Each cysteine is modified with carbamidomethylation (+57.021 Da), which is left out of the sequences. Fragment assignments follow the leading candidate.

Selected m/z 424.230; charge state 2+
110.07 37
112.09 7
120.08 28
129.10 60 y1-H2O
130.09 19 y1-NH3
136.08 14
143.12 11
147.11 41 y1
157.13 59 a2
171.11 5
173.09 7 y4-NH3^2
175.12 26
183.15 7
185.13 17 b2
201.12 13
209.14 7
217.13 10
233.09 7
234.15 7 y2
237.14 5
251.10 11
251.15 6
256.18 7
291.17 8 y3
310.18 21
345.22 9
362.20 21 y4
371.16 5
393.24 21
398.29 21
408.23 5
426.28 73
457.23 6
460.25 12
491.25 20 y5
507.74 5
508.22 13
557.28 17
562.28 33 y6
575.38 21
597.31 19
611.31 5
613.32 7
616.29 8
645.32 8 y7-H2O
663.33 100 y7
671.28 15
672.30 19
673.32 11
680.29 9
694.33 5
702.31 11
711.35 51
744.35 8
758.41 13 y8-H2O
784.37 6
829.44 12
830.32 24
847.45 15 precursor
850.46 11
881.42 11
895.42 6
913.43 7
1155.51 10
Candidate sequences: {"ALTAEAGSK": "99%"}
Modified residues: none
Elemental formula: C35H62N10O14
Calculated monoisotopic mass: 846.4447 Da
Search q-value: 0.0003
Residues the ladder does not order: A1-L2

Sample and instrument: Proteolysis was carried out with trypsin. Which instrument? Orbitrap Exploris 480.